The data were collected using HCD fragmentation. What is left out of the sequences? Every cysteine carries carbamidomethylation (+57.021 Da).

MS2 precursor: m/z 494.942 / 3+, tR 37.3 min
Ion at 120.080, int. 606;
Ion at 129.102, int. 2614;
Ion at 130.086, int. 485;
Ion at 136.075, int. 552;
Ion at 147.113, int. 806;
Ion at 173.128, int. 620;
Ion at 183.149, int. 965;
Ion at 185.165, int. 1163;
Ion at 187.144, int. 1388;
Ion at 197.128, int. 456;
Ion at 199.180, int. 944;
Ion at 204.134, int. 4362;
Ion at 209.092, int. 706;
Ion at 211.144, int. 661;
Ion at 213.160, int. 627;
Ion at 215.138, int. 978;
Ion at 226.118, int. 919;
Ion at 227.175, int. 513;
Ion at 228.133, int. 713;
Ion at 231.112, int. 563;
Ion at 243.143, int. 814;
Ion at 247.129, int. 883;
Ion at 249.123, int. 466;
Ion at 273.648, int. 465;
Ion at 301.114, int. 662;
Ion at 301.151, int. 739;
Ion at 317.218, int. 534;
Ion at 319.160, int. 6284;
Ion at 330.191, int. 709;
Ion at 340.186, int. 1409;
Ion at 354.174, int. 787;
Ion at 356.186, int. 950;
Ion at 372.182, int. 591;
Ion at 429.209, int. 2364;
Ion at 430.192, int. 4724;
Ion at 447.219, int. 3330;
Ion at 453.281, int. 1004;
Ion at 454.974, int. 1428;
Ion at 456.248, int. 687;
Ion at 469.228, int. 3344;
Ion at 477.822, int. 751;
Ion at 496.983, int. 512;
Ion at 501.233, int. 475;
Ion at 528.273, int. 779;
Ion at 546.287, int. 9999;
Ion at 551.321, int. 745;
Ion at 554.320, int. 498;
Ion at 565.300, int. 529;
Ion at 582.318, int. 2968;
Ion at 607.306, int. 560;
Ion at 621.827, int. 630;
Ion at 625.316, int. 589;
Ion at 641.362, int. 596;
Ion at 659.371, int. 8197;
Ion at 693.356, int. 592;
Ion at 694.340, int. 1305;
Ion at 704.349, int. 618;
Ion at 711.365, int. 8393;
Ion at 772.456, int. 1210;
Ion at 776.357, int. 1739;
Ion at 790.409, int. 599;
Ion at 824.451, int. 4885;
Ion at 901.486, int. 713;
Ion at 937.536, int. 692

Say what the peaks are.
y1 +K	147.113
y2 +G	204.134
y3 +N[+0.9840]	319.160
y4 +Q	447.219
y5 +V	546.287
y5^2	273.648
y6 +I	659.371
y6^2	330.191
y7 +I	772.456
b2 +NK	243.143
b4 +PI	453.281
b5 +E	582.318
b6 +E	711.365
b6^2	356.186
b7 +I	824.451
b8 +I	937.536
y1-18	129.102
y1-17	130.086
y3-18	301.151
y4-18	429.209
y4-17	430.192
b2-17	226.118
b5-17	565.300
b6-18	693.356
b6-17	694.340
PI-28 internal	183.149
IV-28 internal	185.165
II-28 internal	199.180
PI internal	211.144
IV internal	213.160
II internal	227.175
VQ internal	228.133
QN[+0.9840]G internal	301.114
PIE internal	340.186
IVQN[+0.9840] internal	456.248
PIEE internal	469.228

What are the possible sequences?
NKPIEEIIVQN[+0.9840]GK (confident)

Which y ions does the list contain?
y1, y2, y3, y4, y5, y6 and y7.